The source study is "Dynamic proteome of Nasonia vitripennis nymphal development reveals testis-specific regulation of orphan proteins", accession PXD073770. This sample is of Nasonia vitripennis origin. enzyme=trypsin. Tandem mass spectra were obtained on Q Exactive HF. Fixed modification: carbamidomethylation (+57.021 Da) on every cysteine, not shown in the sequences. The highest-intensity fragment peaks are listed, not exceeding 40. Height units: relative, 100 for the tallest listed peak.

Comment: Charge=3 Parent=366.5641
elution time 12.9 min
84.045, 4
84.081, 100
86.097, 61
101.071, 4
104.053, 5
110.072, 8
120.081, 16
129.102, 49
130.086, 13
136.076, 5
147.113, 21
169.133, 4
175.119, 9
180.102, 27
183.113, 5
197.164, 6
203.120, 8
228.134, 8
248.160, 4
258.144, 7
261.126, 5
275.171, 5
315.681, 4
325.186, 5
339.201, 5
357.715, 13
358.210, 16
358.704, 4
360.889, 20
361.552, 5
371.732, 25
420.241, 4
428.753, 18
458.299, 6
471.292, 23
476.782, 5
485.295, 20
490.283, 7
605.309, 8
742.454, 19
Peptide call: KLNPLRQTK
Chance of being right: 99%
Mods: none; Precursor mass error: -1.1 ppm; Matched intensity: 75%; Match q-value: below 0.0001; Source protein: Large ribosomal subunit protein uL4 C-terminal domain-containing protein (100114585, A0A7M7G9F4); Protein positions: 317-325; Observed mass: 1096.670 Da; Residues whose order the peaks leave open: P4-Q7
Peak identities:
m/z 84.081: immonium K-NH3
m/z 86.097: immonium L/I
m/z 129.102: y1-H2O
m/z 180.102: y3-NH3 2+
m/z 371.732: y6 2+
m/z 147.113: y1
m/z 360.889: precursor-NH3 3+
m/z 485.295: y8 2+
m/z 742.454: y6
m/z 428.753: y7 2+
m/z 358.210: y3-H2O
m/z 130.086: y1-NH3
m/z 228.134: internal LN
m/z 275.171: b5-NH3 2+
m/z 325.186: internal LNP
m/z 339.201: b3-NH3
m/z 476.782: y8-NH3 2+
m/z 248.160: y2
m/z 101.071: immonium Q
m/z 84.045: immonium Q-NH3
m/z 420.241: y7-NH3 2+